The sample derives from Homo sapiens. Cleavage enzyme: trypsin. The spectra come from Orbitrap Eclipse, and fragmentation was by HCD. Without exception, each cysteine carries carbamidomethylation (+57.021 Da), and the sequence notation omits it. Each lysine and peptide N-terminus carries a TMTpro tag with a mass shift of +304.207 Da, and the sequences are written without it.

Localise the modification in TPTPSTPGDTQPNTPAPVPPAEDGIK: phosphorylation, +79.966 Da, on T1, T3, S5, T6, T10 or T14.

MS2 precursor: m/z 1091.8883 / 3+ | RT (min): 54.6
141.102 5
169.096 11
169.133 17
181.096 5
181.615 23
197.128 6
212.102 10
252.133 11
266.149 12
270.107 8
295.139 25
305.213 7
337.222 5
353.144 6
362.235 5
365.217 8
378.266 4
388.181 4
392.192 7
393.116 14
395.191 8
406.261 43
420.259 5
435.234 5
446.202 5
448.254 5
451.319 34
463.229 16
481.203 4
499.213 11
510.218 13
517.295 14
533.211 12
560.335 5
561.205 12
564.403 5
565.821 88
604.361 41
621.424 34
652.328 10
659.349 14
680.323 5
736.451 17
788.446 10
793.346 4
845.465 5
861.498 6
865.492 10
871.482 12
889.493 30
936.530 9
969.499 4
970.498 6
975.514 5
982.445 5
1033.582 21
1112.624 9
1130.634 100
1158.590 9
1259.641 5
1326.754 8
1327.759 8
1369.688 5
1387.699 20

Answer: T14 (TPTPSTPGDTQPNT[+79.9663]PAPVPPAEDGIK). The ions b10+ at 1259.641 and b11+ at 1387.699 fit T14 and not T10. Fits T14, not T6: b6+ at 889.493, b9+ at 1158.590 and b11+ at 1387.699. Putting the modification on T14 matches b5+ at 788.446, b6+ at 889.493 and b11+ at 1387.699; putting it on S5 does not.

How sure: 0.99
Peak identities:
- y1+ +K, 451.319
- y2+ +I, 564.403
- y3+ +G, 621.424
- y4+ +D, 736.451
- y5+ +E, 865.492
- y6+ +A, 936.530
- y7+ +P, 1033.582
- y7++, 517.295
- y8+ +P, 1130.634
- y8++, 565.821
- y10+ +PV, 1326.754
- b1+ +T, 406.261
- b3+ +PT, 604.361
- b5+ +PS, 788.446
- b6+ +T, 889.493
- b9+ +PGD, 1158.590
- b10+ +T, 1259.641
- b11+ +Q, 1387.699
- y8-H2O+, 1112.624
- b6-H2O+, 871.482
- b11-H2O+, 1369.688
- a1+, 378.266
- a6+, 861.498
- int PA-CO, 141.102
- int PA, 169.096
- int PV-CO, 169.133
- int PV, 197.128
- int PN, 212.102
- int PAP, 266.149
- int PGD, 270.107
- int PAPV, 365.217
- int PNT[+79.9663], 393.116
- int PPAE, 395.191
- int PGDTQ, 499.213
- int PPAED, 510.218
- int PNT[+79.9663]PA, 561.205
- tag ion, 305.213
- y10+ M+1, 1327.759